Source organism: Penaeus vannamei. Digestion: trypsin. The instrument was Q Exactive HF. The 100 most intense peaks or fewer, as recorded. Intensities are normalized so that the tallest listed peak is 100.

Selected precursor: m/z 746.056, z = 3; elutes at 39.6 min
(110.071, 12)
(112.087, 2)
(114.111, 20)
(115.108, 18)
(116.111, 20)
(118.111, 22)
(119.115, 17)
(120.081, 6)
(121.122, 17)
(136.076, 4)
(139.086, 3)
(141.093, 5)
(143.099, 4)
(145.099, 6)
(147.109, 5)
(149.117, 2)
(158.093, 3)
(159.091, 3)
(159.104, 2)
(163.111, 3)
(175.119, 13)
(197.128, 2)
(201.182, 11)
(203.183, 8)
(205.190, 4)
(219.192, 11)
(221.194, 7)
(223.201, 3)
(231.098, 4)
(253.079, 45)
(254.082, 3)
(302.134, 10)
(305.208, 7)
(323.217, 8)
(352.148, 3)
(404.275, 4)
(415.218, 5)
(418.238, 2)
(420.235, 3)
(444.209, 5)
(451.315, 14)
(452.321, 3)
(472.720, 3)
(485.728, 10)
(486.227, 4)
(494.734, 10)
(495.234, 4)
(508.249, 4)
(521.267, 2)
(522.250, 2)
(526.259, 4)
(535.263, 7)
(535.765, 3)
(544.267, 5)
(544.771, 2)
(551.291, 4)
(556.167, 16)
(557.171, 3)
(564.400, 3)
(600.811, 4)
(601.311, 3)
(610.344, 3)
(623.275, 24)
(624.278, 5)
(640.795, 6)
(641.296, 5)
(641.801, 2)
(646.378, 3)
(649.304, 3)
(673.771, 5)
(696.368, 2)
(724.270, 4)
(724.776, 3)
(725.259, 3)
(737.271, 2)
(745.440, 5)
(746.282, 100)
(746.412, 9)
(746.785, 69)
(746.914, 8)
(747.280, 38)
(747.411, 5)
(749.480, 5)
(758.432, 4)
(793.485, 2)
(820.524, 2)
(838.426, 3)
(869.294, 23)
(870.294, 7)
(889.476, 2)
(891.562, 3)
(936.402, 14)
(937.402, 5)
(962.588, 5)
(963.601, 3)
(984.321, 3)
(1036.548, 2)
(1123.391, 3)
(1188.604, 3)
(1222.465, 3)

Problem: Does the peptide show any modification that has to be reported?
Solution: Yes, the peptide has an iTRAQ 8-plex tag on the N-terminus and an iTRAQ 8-plex tag on K14.

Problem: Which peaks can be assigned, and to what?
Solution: [(451.32, "y(1)"), (758.43, "y(4)"), (889.48, "y(5)"), (1036.55, "y(6)"), (420.24, "b(1)"), (649.30, "b(3)"), (444.21, "b(5)^2+"), (494.73, "b(6)^2+"), (544.27, "b(7)^2+"), (600.81, "b(8)^2+"), (485.73, "b(6)-H2O^2+"), (535.26, "b(7)-H2O^2+"), (110.07, "imm(H)"), (136.08, "imm(Y)"), (114.11, "reporter"), (115.11, "reporter"), (116.11, "reporter"), (118.11, "reporter"), (119.12, "reporter"), (121.12, "reporter"), (452.32, "y(1) isotope"), (486.23, "b(6)-H2O^2+ isotope"), (495.23, "b(6)^2+ isotope"), (535.77, "b(7)-H2O^2+ isotope"), (544.77, "b(7)^2+ isotope"), (601.31, "b(8)^2+ isotope")]

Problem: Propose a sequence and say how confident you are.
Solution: {"(+304.21)-DNDTHTVLFMGSYK(+304.21)": 0.98}

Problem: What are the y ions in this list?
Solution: y1, y4, y5 and y6.

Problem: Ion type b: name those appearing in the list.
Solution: b1, b3, b5, b6, b7 and b8.